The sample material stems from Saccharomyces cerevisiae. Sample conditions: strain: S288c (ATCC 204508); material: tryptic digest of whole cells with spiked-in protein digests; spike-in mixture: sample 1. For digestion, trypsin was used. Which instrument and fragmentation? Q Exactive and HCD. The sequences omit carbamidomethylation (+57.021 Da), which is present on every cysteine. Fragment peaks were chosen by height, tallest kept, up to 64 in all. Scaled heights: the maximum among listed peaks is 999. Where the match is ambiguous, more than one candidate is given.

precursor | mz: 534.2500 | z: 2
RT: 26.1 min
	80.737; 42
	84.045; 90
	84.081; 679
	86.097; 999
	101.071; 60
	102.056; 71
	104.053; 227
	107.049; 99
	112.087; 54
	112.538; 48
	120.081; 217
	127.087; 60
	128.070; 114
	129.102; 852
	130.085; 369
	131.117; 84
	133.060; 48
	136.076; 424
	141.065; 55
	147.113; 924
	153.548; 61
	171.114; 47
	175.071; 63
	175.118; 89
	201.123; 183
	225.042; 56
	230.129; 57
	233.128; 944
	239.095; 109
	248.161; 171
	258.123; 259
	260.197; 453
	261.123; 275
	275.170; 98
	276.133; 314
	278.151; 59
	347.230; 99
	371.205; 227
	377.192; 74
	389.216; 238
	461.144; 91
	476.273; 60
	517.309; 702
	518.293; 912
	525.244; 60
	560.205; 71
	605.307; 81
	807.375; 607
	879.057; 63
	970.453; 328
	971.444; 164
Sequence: PYSDEEVTK
Est. probability: 99%
Mods: none | Formula: C46H70N10O19 | Precursor mass error: +3.3 ppm | Matched intensity: 49% | Bond coverage: 7 of 8 | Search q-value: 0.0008 | Organism: Saccharomyces cerevisiae | Order not fixed by the main ion series: S3-D4
Fragment ions:
233.128  a2
147.113  y1
129.102  y1-H2O
84.081  imm K-NH3
807.375  y7
136.076  imm Y
130.085  y1-NH3
970.453  y8
261.123  b2
248.161  y2
347.230  y3
84.045  imm E-H2O
605.307  y5
102.056  imm E
476.273  y4
525.244  precursor-H2O++
230.129  y4-NH3++